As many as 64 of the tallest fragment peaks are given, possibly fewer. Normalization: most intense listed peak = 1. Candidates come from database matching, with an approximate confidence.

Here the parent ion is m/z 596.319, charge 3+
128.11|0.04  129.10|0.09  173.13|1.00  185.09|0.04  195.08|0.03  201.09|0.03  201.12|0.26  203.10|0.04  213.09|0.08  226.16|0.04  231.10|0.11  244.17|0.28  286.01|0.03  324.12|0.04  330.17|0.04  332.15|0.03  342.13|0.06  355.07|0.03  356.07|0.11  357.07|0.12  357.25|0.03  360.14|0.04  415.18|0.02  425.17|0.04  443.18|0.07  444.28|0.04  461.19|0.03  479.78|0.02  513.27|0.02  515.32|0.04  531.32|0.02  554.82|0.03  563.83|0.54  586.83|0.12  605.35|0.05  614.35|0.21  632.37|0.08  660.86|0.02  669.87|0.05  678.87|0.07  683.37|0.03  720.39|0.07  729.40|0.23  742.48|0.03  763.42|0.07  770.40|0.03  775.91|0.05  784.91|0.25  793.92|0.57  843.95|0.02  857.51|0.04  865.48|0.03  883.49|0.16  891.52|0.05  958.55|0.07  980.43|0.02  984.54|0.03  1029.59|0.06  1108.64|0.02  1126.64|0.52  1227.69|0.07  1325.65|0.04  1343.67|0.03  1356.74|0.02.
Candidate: TVETETPATDKVASLPK (prob. 99%)
Modified residues: none; Elemental formula: C77H131N19O29; Backbone bonds with an ion: 13 of 16; From protein: Beta-N-acetylhexosaminidase (strH, P49610); Taxon: Streptococcus pneumoniae
Ions assigned:
y1-H2O	129.10
a2	173.13
b2	201.12
int ET-CO	203.10
int ET-H2O	213.09
y2-H2O	226.16
int ET	231.10
y2	244.17
b3	330.17
int TET	332.15
int ETE-H2O	342.13
y3	357.25
int ETE	360.14
y4	444.28
int ETET	461.19
y9^2+	479.78
int PATDK	513.27
y5	515.32
y11-H2O^2+	554.82
y11^2+	563.83
y12-H2O^2+	605.35
y12^2+	614.35
y13-H2O^2+	669.87
y13^2+	678.87
y14-H2O^2+	720.39
y14^2+	729.40
y7	742.48
y15-H2O^2+	784.91
y15^2+	793.92
y8	857.51
y9	958.55
y10	1029.59
y11-H2O	1108.64
y11	1126.64
y12	1227.69
b13-H2O	1325.65
b13	1343.67
y13	1356.74

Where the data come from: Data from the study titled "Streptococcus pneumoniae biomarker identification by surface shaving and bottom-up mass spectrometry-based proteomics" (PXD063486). The sample was prepared from Streptococcus pneumoniae. Cells grown 18 h on Columbia blood agar, washed in PBS, immobilised in LPI flow cells, surface-shaved with trypsin 20 min, overnight digestion, desalted; nanoLC C18, 90 min gradient, Orbitrap DDA HCD, label-free quantification. Conditions of this sample: strain: CCUG 17113; material: intact cells (surface-shaved peptides); medium: Columbia agar with 5% horse blood; time: 18 h (stationary phase); extract: trypsin surface shaving; method: Orbitrap Fusion Lumos, DDA. Protease used: trypsin.